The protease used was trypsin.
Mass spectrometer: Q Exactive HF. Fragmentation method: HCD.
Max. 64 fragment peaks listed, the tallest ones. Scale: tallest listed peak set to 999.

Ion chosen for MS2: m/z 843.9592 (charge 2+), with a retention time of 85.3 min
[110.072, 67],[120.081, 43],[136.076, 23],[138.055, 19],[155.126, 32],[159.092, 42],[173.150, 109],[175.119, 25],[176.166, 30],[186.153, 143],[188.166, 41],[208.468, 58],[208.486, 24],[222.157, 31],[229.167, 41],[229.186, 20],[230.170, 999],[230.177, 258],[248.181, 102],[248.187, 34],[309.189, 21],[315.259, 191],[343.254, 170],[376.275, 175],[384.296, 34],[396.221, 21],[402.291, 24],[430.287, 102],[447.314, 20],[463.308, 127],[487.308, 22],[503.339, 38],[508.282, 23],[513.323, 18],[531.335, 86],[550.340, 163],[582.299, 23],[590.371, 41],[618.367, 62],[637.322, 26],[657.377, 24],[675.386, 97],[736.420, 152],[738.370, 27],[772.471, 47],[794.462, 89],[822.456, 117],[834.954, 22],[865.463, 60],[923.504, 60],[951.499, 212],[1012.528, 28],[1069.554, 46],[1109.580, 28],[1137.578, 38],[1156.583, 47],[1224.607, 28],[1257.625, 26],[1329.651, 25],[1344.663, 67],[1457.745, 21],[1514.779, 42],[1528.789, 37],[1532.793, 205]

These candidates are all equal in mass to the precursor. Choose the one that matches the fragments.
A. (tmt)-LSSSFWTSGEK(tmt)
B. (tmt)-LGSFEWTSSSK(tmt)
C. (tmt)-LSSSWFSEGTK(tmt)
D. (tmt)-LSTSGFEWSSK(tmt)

Pick D, (tmt)-LSTSGFEWSSK(tmt). A count of matched b and y ions gives 5 for A, 8 for B, 5 for C and 19 for D.

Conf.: high, 99%
Fragment assignments: 230.17 (whole tag), 951.50 (b7), 315.26 (a1), 376.28 (y1), 343.25 (b1), 550.34 (y3), 736.42 (y4), 463.31 (y2), 822.46 (b6), 430.29 (b2), 675.39 (b5), 794.46 (a6), 531.34 (b3), 1344.66 (y10), 618.37 (b4), 865.46 (y5), 923.50 (a7), 1156.58 (y8), 1069.55 (y7), 120.08 (imm(F)), 159.09 (imm(W)), 590.37 (a4), 1137.58 (b8), 503.34 (a3), 1012.53 (y6), 1109.58 (a8), 1224.61 (b9), 1257.63 (y9), 402.29 (a2), 657.38 (b5-H2O), 834.95 (p-H2O 2+), 513.32 (b3-H2O)